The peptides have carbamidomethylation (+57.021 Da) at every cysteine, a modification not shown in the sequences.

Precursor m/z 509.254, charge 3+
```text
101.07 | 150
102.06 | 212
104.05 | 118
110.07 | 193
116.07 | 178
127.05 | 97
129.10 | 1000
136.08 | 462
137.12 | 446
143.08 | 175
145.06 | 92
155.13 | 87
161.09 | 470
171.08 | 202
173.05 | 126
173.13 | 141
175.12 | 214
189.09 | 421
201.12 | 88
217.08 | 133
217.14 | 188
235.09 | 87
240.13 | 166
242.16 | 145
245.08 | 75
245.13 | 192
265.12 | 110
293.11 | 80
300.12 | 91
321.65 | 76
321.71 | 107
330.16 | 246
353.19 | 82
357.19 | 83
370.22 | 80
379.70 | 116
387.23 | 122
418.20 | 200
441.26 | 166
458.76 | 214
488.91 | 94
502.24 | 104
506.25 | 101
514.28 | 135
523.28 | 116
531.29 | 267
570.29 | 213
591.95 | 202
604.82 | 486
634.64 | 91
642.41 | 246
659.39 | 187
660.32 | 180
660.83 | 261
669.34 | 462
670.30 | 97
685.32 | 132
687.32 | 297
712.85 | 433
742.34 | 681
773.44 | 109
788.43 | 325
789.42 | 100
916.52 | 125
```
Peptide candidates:
#1 TSEYEKEKLNER - almost certain, 99%
Calculated mass: 1524.7420 Da
Matched intensity: 38%
Bonds covered: 10 of 11
Source protein: 60 kDa heat shock protein, mitochondrial (HSPD1, P10809)
Location: 382-393
Species: Homo sapiens
Residues whose order the peaks leave open: N10-E11
Ions assigned:
immonium E	102.06
immonium Y	136.08
a2	161.09
b2-H2O	171.08
y1	175.12
b2	189.09
b3-H2O	300.12
y3	418.20
y7++	458.76
y8-H2O++	514.28
y8++	523.28
y4	531.29
y9++	604.82
y5	659.39
y10++	669.34
y11++	712.85
y6	788.43
y7	916.52

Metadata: The biological material was derived from Homo sapiens. The sample: material: cell lysate; method: SILAC, Q Exactive; silac pair: MCF-10A vs MCF-7. Fragmentation method: HCD.